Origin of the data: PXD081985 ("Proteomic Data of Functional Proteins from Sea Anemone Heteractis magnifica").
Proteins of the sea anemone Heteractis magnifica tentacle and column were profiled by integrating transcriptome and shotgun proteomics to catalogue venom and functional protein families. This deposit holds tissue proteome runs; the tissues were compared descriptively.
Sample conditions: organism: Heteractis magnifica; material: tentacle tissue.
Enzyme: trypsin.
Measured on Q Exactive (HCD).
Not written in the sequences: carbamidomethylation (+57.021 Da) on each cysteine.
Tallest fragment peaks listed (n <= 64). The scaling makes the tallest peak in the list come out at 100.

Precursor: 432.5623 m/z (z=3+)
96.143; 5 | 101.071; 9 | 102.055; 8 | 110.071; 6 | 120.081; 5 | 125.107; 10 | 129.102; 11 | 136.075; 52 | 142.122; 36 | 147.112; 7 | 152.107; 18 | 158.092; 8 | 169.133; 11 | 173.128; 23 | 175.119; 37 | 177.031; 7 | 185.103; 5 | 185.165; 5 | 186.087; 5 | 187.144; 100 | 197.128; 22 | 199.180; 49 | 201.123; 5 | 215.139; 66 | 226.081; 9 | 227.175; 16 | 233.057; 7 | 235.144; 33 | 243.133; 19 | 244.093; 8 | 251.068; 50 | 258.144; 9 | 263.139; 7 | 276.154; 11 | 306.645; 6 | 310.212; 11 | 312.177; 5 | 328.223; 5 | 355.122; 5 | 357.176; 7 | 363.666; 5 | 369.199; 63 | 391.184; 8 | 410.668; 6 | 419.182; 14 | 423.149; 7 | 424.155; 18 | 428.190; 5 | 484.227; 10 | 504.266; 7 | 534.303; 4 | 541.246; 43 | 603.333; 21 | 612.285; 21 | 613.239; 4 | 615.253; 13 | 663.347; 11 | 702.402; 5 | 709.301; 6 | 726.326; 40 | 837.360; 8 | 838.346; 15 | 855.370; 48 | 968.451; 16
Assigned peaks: 175.119 (y1) | 312.177 (y2) | 369.199 (y3) | 185.103 (y3^2) | 484.227 (y4) | 541.246 (y5) | 612.285 (y6) | 306.645 (y6^2) | 726.326 (y7) | 363.666 (y7^2) | 855.370 (y8) | 428.190 (y8^2) | 968.451 (y9) | 215.139 (b2) | 328.223 (b3) | 158.092 (y1-NH3) | 709.301 (y7-NH3) | 837.360 (y8-H2O) | 838.346 (y8-NH3) | 419.182 (y8-H2O^2) | 197.128 (b2-H2O) | 310.212 (b3-H2O) | 187.144 (a2) | 186.087 (NA internal) | 199.180 (II-CO internal) | 226.081 (EN-H2O internal) | 227.175 (II internal) | 243.133 (IE internal) | 244.093 (EN internal) | 357.176 (IEN internal) | 102.055 (immonium E) | 110.071 (immonium H)
Shortlist:
1) LTIIENAGDGHR (confidence 99%)
PTMs: none
Elemental formula: C54H90N18O19
Monoisotopic mass: 1294.6630 Da
Intensity explained: 61%
Bond coverage: 10 of 11
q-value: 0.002
Observed mass: 1294.665 Da
Residues the ladder does not order: L1-T2